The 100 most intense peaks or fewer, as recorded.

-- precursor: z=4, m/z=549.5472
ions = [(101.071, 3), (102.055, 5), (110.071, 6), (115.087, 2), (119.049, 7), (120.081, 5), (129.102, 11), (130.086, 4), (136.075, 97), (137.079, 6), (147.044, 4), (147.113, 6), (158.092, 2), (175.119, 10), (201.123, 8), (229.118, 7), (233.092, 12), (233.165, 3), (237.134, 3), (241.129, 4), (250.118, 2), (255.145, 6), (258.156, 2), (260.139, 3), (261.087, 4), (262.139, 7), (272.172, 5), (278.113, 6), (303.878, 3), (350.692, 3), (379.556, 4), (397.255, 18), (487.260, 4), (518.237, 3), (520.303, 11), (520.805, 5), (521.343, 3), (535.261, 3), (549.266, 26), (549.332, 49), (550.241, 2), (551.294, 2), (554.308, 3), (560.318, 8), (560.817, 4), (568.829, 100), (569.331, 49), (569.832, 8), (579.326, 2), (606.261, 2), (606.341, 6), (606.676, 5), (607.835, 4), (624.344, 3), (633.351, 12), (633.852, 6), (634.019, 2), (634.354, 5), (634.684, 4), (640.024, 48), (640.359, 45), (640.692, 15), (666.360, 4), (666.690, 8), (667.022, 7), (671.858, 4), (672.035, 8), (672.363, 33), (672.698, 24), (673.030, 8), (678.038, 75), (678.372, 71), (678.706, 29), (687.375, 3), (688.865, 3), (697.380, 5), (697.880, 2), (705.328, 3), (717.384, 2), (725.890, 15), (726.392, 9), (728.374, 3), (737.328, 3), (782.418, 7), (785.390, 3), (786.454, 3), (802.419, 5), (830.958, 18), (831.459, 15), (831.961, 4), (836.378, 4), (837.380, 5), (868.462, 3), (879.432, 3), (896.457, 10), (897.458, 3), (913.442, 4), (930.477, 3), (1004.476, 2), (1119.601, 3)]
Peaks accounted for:
  568.829 y10++
  136.075 immonium Y
  678.038 y18+++
  678.372 y18+++ M+1
  569.331 y10++ M+1
  640.024 y17+++
  640.359 y17+++ M+1
  678.706 y18+++ M+2
  830.958 y15++
  640.692 y17+++ M+2
  725.890 y13++
  831.459 y15++ M+1
  633.351 y11++
  520.303 y9++
  175.119 y1+
  726.392 y13++ M+1
  201.123 internal-SL
  560.318 y10-NH3++
  569.832 y10++ M+2
  137.079 immonium Y M+1
  278.113 b2+
  633.852 y11++ M+1
  606.341 y16+++
  255.145 y2-NH3+
  102.055 immonium E
  272.172 y2+
  697.380 y12++
  606.676 y16+++ M+1
  802.419 b7+
  520.805 y9++ M+1
  634.354 y11++ M+2
  831.961 y15++ M+2
  261.087 b2-NH3+
  379.556 y10+++
  560.817 y10-NH3++ M+1
  487.260 y4+
  688.865 y12-NH3++
  687.375 y6+
  535.261 b4+
  624.344 y11-H2O++
  930.477 b8+
  785.390 b7-NH3+
  518.237 b4-NH3+
  728.374 b6-NH3+
  554.308 y15+++
  101.071 immonium Q
  697.880 y12++ M+1
  250.118 a2+
  158.092 y1-NH3+
  258.156 internal-TR
Match: YNTRPLGQEPPRVSLSQPR
ID confidence: 99%
Mods: none
Elemental formula: C95H155N31O29
Intensity explained: 68%
Protein match: Latent-transforming growth factor beta-binding protein 4 (LTBP4, Q8N2S1)
Protein positions: 474-492
Protein's organism: Homo sapiens
Residues the ladder does not order: P5-L6, P11-V13, S14-L15, S16-Q17

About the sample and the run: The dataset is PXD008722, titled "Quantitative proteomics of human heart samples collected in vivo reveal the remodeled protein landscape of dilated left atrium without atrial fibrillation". The sample analysed here came from Homo sapiens. Sample details: material: right atrium biopsy; clinical group: mitral valve regurgitation; fraction: 10. The proteins underwent trypsin digestion. Data were collected with HCD fragmentation on Q Exactive.